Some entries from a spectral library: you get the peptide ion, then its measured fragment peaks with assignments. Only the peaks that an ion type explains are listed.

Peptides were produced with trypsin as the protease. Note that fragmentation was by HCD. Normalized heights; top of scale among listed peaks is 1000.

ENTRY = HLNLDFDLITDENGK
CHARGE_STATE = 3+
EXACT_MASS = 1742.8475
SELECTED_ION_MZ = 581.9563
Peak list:
120.081 [1000] <imm F>
129.102 [453] <y1-H2O>
130.086 [99] <y1-NH3>
147.113 [127] <y1>
186.123 [128] <y2-H2O>
187.144 [264] <internal-IT-CO>
199.180 [181] <internal-LI-CO>
200.139 [136] <internal-LN-CO>
201.123 [129] <internal-LD-CO>
204.133 [258] <y2>
215.139 [102] <internal-IT>
217.082 [95] <internal-TD>
223.155 [225] <a2>
227.176 [108] <internal-LI>
228.134 [124] <internal-LN>
229.118 [88] <internal-LD>
251.151 [301] <b2>
263.103 [92] <internal-DF>
301.152 [124] <y3-NH3>
318.179 [223] <y3>
347.184 [200] <b3-H2O>
447.220 [107] <y4>
478.275 [84] <b4>
562.246 [102] <y5>
593.309 [247] <b5>
663.298 [244] <y6>
855.398 [293] <b7>
Certainty: very strong

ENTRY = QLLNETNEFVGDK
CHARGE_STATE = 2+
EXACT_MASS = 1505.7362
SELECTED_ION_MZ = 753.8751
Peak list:
120.081 [479] <imm F>
129.102 [432] <y1-H2O>
130.086 [337] <y1-NH3>
147.113 [419] <y1>
214.155 [1000] <a2>
216.098 [241] <internal-TN>
224.139 [330] <b2-H2O>
225.124 [88] <b2-NH3>
226.082 [121] <internal-NE-H2O>
228.135 [160] <internal-LN>
242.150 [233] <b2>
244.093 [347] <internal-NE>
262.141 [194] <y2>
319.161 [653] <y3>
327.132 [102] <internal-NET-H2O>
338.207 [115] <b3-NH3>
345.141 [210] <internal-NET>
355.236 [93] <b3>
391.160 [138] <internal-NEF>
418.229 [368] <y4>
565.300 [197] <y5>
694.336 [87] <y6>
924.433 [96] <b8-H2O>
Certainty: very strong